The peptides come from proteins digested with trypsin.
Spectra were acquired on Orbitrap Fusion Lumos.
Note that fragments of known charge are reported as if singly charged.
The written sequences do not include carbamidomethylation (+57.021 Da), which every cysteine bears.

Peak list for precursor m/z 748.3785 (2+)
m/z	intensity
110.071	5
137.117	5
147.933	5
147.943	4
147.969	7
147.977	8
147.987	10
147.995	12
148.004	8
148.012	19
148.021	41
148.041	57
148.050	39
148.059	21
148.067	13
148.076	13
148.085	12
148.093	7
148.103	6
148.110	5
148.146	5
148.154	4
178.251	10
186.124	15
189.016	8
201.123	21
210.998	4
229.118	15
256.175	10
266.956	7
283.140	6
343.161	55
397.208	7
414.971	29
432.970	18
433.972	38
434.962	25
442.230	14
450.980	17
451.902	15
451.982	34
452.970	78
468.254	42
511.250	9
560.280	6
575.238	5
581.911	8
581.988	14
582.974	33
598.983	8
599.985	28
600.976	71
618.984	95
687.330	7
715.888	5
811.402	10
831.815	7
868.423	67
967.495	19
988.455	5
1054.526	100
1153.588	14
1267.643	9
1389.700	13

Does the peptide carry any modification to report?
Yes, modified as follows: a heavy SILAC label on K14.

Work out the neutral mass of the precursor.
The m/z less the proton mass (1.00728), all multiplied by 2, is 1494.742 Da.

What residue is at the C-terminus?
K, lysine.

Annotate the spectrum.
137.117: y1-H2O
201.123: a2
229.118: b2
256.175: y2
343.161: b3
442.230: b4
468.254: y4
511.250: b5-H2O
811.402: y7
868.423: y8
967.495: y9
1054.526: y10
1153.588: y11
1267.643: y12

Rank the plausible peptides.
DINVSVGSQQPDTK[Label:13C(6)15N(2)] 99%

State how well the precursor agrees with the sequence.
That is an error of +1.3 ppm, since the calculated m/z is 748.3776.

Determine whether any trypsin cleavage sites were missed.
Missed cleavages: none.

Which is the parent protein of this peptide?
Lipopolysaccharide-responsive and beige-like anchor protein (LRBA, P50851), residues 964 to 977.

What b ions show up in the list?
b2, b3 and b4.